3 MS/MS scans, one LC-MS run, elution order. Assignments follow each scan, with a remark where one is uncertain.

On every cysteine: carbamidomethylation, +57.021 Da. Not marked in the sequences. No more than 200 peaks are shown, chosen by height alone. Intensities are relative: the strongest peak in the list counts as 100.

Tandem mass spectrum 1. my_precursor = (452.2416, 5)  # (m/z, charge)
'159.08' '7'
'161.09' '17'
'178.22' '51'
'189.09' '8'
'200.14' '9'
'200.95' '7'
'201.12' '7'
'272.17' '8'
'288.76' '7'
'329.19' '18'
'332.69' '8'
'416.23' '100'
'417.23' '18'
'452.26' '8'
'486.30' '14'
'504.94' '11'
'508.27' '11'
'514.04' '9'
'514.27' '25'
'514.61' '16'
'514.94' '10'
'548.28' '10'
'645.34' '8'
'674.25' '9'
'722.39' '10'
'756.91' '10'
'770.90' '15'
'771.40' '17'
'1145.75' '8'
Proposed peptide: TSPSSDK(gg)VQKDKAELISGPR
Estimated probability: 20%
Also possible: TSPSSDKVQK(gg)DKAELISGPR, 20%; TSPSSDKVQKDK(gg)AELISGPR, 20%
Assignments, taking the likeliest candidate: 161.09 is a2, 189.09 is b2, 272.17 is y2, 329.19 is y3, 416.23 is y4, 417.23 is y4 isotope

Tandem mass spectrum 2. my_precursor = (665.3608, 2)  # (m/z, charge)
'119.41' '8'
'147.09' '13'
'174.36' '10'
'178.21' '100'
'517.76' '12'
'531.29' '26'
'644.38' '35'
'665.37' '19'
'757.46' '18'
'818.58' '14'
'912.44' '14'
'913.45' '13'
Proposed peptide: TDNK(gg)LLLENR
Estimated probability: 90%
Assignments: 531.29 is y4, 644.38 is y5, 757.46 is y6

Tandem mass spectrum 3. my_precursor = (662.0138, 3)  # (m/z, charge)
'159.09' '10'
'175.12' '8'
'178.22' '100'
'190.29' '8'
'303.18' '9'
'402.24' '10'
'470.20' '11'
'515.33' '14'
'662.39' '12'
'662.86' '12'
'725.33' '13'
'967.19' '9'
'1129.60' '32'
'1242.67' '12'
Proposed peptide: QDVVNWLNEEK(gg)IVQR
Estimated probability: 90%
Assignments: 159.09 is imm(W), 175.12 is y1, 303.18 is y2, 402.24 is y3, 515.33 is y4, 725.33 is b6-17, 1129.60 is y8, 1242.67 is y9

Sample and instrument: Organism of origin: Homo sapiens. Recorded for this sample: strain: HEK293T; material: cells; extract: K-ε-GG ubiquitin remnant peptide enrichment. Enzyme: trypsin. Peptides were fragmented with HCD and the spectra were recorded on Orbitrap Fusion Lumos.